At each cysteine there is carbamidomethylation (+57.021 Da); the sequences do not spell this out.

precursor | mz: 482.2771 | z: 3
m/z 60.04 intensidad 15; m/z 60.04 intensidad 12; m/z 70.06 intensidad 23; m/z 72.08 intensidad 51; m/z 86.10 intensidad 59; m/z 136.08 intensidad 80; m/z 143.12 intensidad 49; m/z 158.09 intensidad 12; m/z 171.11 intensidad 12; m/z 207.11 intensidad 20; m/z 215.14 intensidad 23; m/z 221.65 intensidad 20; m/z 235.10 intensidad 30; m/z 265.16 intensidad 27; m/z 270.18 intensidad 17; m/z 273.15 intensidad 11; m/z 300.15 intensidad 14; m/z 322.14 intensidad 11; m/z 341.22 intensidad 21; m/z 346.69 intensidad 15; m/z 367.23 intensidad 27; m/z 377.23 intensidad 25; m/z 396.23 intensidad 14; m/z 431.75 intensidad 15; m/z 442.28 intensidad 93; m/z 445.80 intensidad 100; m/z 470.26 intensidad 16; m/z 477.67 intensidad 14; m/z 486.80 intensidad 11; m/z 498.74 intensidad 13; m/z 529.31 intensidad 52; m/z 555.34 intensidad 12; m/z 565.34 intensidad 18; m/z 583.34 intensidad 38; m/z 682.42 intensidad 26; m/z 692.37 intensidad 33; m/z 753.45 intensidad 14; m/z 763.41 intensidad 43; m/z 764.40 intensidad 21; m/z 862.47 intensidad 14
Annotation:
60.04 Imm-S
70.06 Imm-P
72.08 Imm-V
86.10 Imm-L/I
136.08 Imm-Y
158.09 y1-NH3+
215.14 a2+
221.65 y4++
265.16 y5++
300.15 b3+
322.14 internal AYS
341.22 internal LGIG
346.69 y6++
431.75 y8++
442.28 y4+
470.26 b5+
529.31 y5+
565.34 b6-H2O+
583.34 b6+
682.42 b7+
692.37 y6+
753.45 b8+
763.41 y7+
862.47 y8+
Proposed peptide: ELGIGIVAYSPLGR, probability 99%
Modified residues: none
Theoretical neutral mass: 1443.8086 Da
Precursor mass error: +0.6 ppm
Precursor neutral mass: 1443.809 Da
Stretches of unproven order: E1-G3, I4-G5, P11-R14

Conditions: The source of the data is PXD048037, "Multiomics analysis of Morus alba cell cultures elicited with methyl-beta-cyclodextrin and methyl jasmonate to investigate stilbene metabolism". Taxon: Morus alba. Sample conditions: material: suspension culture cells; extract: total protein, phenol extraction, tryptic digest; time: 24 h. Proteins were proteolysed with trypsin. The spectra come from 6550 iFunnel Q-TOF LC/MS, and fragmentation was by CID.